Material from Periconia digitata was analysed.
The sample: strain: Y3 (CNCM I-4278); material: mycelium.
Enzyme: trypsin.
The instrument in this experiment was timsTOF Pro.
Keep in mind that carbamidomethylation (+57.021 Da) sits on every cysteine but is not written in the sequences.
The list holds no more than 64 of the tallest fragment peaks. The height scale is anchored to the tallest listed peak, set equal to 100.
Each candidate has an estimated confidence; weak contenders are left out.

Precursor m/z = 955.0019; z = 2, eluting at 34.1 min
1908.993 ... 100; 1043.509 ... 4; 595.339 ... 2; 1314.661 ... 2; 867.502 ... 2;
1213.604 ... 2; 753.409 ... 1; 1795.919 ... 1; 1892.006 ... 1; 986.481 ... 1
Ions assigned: 986.481 -> y8; 1043.509 -> y9; 1213.604 -> y11; 1314.661 -> y12; 1795.919 -> y17; 595.339 -> b6; 753.409 -> b8; 1908.993 -> precursor
Call: IPAEAITGLGPGEMFIHR
ID confidence: 0.90
Calculated monoisotopic mass: 1907.9928 Da | Intensity explained: 98% | Bond coverage: 6 of 17 | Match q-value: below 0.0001 | Species: Periconia digitata | Neutral mass: 1907.989 Da